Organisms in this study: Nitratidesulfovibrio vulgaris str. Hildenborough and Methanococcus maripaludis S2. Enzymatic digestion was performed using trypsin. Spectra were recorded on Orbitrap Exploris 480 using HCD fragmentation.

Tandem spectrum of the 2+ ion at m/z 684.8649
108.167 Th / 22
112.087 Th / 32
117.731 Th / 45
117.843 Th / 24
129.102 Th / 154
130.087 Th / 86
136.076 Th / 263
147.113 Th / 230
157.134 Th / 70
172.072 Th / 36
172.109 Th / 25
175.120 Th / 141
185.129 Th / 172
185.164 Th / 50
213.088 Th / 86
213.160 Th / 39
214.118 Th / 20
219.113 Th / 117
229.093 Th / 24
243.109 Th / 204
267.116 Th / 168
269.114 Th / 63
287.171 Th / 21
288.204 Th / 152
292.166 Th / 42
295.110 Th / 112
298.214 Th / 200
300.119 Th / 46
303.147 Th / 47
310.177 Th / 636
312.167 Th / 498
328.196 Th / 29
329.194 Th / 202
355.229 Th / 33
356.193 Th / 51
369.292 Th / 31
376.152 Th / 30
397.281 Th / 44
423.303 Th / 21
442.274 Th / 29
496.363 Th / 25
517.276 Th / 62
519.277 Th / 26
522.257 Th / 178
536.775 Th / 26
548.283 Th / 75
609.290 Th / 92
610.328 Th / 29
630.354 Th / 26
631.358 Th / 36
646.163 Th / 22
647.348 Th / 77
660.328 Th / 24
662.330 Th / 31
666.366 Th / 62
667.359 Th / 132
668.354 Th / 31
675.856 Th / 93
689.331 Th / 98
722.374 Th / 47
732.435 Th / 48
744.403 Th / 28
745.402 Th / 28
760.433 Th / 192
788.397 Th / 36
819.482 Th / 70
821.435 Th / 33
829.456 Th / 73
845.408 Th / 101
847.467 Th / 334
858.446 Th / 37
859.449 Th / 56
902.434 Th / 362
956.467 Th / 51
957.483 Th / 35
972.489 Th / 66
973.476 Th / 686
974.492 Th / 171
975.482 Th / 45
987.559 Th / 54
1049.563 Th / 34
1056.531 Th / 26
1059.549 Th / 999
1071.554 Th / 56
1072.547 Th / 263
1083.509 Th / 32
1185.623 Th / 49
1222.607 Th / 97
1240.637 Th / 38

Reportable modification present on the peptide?
None to report.

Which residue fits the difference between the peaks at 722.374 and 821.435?
The residue mass of valine (V) is 99.068, which matches the gap of 99.061.

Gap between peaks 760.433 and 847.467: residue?
The step is 87.034; serine (S) has residue mass 87.032 and matches it.

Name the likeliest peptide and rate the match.
YRVEVLSPDYK (prob. 0.99)

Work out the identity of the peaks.
112.087 = Imm-R-NH3 | 129.102 = y1-H2O+ | 130.087 = y1-NH3+ | 136.076 = Imm-Y | 147.113 = y1+ | 292.166 = y2-H2O+ | 300.119 = internal SPD | 303.147 = b2-NH3+ | 310.177 = y2+ | 376.152 = internal PDY | 522.257 = y4+ | 548.283 = b4+ | 609.290 = y5+ | 647.348 = b5+ | 675.856 = precursor-H2O++ | 722.374 = y6+ | 760.433 = b6+ | 821.435 = y7+ | 829.456 = b7-H2O+ | 847.467 = b7+ | 1059.549 = b9+ | 1222.607 = b10+
Likely co-fragmented peptide: YMVNNNINDIR (2+, m/z 683.34): 175.120 = y1+ | 288.204 = y2+ | 295.110 = b2+ | 517.276 = y4+ | 630.354 = y5+ | 744.403 = y6+ | 858.446 = y7+ | 972.489 = y8+ | 1071.554 = y9+